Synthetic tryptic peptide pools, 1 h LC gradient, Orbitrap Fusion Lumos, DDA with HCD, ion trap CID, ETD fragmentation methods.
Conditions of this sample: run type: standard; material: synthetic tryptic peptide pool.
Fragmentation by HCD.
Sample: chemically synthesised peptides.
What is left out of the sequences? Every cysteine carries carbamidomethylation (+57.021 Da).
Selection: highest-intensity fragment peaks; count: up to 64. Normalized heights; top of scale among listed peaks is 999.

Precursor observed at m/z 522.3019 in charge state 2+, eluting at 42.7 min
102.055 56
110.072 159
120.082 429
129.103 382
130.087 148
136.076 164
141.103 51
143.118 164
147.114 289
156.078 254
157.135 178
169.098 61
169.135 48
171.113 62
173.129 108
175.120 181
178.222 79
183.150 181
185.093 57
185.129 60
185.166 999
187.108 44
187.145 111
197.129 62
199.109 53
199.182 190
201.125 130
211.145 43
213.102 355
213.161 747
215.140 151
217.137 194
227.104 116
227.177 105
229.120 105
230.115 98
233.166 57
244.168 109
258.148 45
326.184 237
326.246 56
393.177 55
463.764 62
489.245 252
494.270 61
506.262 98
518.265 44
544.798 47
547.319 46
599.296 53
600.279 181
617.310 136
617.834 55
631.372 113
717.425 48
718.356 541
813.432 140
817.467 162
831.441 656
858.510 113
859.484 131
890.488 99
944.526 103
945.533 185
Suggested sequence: VLLTQYLGH [0.99]
Molecular formula: C49H78N12O13
Error: +7.8 ppm
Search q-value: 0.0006
Specificity: one end was not made by the enzyme
Order not fixed by the main ion series: none
Fragment matches: 110.07 is imm. H, 136.08 is imm. Y, 143.12 is internal LG-CO, 156.08 is y1, 171.11 is internal LG, 185.17 is a2, 187.15 is internal LT-CO, 197.13 is internal LT-H2O, 199.18 is internal LL-CO, 213.10 is y2, 213.16 is b2, 215.14 is internal LT, 227.18 is internal LL, 230.12 is internal TQ, 326.18 is y3, 326.25 is b3, 393.18 is internal TQY, 463.76 is y8-H2O^2, 489.25 is y4, 506.26 is internal LTQY, 600.28 is y5-NH3, 617.31 is y5, 718.36 is y6, 813.43 is y7-H2O, 831.44 is y7, 944.53 is y8